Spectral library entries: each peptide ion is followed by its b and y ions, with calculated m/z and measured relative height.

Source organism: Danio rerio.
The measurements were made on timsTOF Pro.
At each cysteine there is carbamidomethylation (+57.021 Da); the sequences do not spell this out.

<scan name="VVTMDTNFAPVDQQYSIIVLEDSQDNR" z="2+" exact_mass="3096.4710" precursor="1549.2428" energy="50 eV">
<mass>289.162 404.189 619.279 647.307 734.306 761.350 863.349 908.418 976.433 979.455 1075.501 1188.585 1301.670 1551.765</mass>
<ab>80 86 71 92 20 22 18 100 92 55 65 73 43 88</ab>
<label>"y2" "y3" "y5" "b6" "y6" "b7" "y7" "b8" "y8" "b9" "y9" "y10" "y11" "y13"</label>
</scan>

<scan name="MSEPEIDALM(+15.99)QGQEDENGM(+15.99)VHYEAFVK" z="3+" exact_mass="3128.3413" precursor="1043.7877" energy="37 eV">
<mass>348.122 574.218 655.814 687.302 842.370 893.452 986.450 1072.457 1164.517 1222.031 1391.620</mass>
<ab>49 78 100 38 51 36 36 52 48 29 59</ab>
<label>"b3" "b5" "y11++" "b6" "y14++" "y7" "b9" "y18++" "y20++" "y21++" "y24++"</label>
</scan>

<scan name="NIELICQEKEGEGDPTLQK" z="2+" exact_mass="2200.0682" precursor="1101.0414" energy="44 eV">
<mass>357.177 388.255 470.261 586.356 758.404 1073.511</mass>
<ab>49 10 29 100 27 11</ab>
<label>"b3" "y3" "b4" "y5" "y7" "y10"</label>
</scan>

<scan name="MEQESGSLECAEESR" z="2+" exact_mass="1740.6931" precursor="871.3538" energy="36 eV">
<mass>261.090 262.151 389.149 391.194 518.192 520.236 591.273 605.224 662.245 749.277 751.304 862.361 880.346 991.404 993.431 1080.463 1137.484 1151.434 1224.516 1351.514 1353.559 1480.557 1481.617</mass>
<ab>45 31 60 87 76 70 59 54 29 41 12 100 51 36 25 24 13 25 27 22 42 11 12</ab>
<label>"b2" "y2" "b3" "y3" "b4" "y4" "y5" "b5" "b6" "b7" "y6" "b8" "y7" "b9" "y8" "y9" "y10" "b10" "y11" "b12" "y12" "b13" "y13"</label>
</scan>

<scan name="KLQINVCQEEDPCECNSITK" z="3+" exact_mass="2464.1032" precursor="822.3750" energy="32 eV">
<mass>242.186 248.160 299.190 361.245 370.245 426.200 428.739 448.277 483.329 506.215 554.742 557.290 562.320 597.372 612.255 621.811 676.776 679.324 696.440 722.350 727.851 741.298 805.327 807.866 851.393 856.471 872.387 885.342 934.877 984.530 991.898 1009.424 1011.423 1052.940 1108.476 1109.482 1113.572 1160.006 1223.503 1242.615 1357.642</mass>
<ab>41 24 88 46 12 26 63 30 66 98 82 95 67 71 54 11 76 99 44 15 33 72 72 57 15 23 60 49 45 63 24 100 30 37 48 24 12 32 23 27 11</ab>
<label>"b2" "y2" "b5++" "y3" "b3" "y7++" "b7++" "y4" "b4" "y8++" "y9++" "b9++" "y5" "b5" "y10++" "b10++" "y11++" "b11++" "b6" "y6" "b12++" "y12++" "y13++" "b13++" "y7" "b7" "b14++" "y14++" "y15++" "b8" "y16++" "b16++" "y8" "b17++" "y9" "b18++" "b9" "b19++" "y10" "b10" "b11"</label>
</scan>

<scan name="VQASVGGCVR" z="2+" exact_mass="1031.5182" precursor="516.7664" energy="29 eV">
<mass>228.134 299.171 386.203 434.218 485.272 491.239 548.261 647.329 734.361 805.398 933.457</mass>
<ab>7 9 9 8 2 8 67 12 28 100 7</ab>
<label>"b2" "b3" "b4" "y3" "b5" "y4" "y5" "y6" "y7" "y8" "y9"</label>
</scan>